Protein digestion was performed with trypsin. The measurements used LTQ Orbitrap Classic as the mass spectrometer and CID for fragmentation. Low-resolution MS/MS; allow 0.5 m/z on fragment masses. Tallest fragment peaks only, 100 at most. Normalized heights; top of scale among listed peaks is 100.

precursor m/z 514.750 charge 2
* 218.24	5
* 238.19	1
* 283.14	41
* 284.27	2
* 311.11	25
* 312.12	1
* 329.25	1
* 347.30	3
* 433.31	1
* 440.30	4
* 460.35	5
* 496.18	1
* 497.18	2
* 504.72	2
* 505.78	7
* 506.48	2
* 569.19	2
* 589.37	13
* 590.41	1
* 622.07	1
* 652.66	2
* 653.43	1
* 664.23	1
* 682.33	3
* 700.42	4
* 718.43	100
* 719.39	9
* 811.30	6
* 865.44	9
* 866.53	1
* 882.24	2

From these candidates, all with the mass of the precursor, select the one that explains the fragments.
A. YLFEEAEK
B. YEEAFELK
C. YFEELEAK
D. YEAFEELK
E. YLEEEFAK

Answer: C, YFEELEAK. b and y ions with a match: 6 for A, 3 for B, 13 for C, 3 for D and 7 for E.

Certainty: 99%
Marked peaks: y2 at 218.24 | a2 at 283.14 | b2 at 311.11 | y3 at 347.30 | b3 at 440.30 | y4 at 460.35 | precursor-H2O²⁺ at 505.78 | b4 at 569.19 | y5 at 589.37 | y5 isotope at 590.41 | b5 at 682.33 | y6-H2O at 700.42 | y6 at 718.43 | y6 isotope at 719.39 | b6 at 811.30 | y7 at 865.44 | y7 isotope at 866.53